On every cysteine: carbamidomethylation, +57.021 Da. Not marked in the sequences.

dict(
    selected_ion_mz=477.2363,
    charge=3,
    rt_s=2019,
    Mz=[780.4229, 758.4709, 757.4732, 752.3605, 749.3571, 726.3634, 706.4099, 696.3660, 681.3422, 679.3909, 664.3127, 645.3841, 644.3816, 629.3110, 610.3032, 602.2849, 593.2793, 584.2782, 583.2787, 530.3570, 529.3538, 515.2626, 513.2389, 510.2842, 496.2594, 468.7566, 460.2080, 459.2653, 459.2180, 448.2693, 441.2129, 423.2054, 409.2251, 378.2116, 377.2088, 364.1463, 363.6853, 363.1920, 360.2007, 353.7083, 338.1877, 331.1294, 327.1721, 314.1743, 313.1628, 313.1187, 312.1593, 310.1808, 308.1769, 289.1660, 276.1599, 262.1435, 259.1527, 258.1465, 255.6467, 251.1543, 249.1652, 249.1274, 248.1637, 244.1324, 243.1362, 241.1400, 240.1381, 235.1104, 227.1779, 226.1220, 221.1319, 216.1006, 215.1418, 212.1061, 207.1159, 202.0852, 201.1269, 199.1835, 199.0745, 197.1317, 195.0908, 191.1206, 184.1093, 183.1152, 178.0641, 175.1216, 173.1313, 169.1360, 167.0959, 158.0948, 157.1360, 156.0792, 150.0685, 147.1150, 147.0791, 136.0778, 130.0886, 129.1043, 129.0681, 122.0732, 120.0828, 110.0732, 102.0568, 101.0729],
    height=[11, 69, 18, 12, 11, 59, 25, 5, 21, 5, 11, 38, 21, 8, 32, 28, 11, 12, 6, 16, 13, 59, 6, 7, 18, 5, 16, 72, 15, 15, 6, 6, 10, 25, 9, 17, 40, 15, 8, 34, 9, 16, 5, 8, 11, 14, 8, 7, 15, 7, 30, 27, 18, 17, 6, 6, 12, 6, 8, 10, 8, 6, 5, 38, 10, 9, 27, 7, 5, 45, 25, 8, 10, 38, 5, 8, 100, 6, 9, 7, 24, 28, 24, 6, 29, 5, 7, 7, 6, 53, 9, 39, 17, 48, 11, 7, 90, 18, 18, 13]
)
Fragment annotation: 175.1216 [y1], 338.1877 [y2], 409.2251 [y3], 496.2594 [y4], 610.3032 [y5], 681.3422 [y6], 244.1324 [b2], 602.2849 [b6], 749.3571 [b7], 158.0948 [y1-NH3], 593.2793 [y5-NH3], 664.3127 [y6-NH3], 226.1220 [b2-H2O], 513.2389 [b5-H2O], 584.2782 [b6-H2O], 120.0828 [immonium F], 136.0778 [immonium Y]
Candidates, best first:
- KDDATAFANSAYR (confidence 0.99)
Modifications: none | Molecular formula: C61H92N18O22 | Monoisotopic mass: 1428.6634 Da | Mass error: +16.6 ppm | Bonds covered: 8 of 12 | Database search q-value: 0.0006 | Protein match: UPF0346 protein BTBSAS_140029 (BTBSAS_140029, A0A1D2KRY6) | Measured neutral mass: 1428.687 Da
Looks chimeric with: GHLDIIQR, charge 2, m/z 476.28; its peaks: 195.0908 [b2], 308.1769 [b3], 423.2054 [b4], 529.3538 [y4], 644.3816 [y5], 757.4732 [y6]

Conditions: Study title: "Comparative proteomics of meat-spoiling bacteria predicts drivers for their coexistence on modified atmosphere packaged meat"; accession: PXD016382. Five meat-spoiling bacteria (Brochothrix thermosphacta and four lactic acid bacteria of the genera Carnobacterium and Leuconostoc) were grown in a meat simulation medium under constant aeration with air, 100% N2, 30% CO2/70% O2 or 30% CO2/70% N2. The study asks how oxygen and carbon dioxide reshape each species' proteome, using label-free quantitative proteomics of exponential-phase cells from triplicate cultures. Sample details: material: bacterial cells; medium: meat simulation medium; time: exponential growth phase. Digestion of the proteins employed trypsin. MS instrument: Q Exactive HF-X | fragmentation: HCD.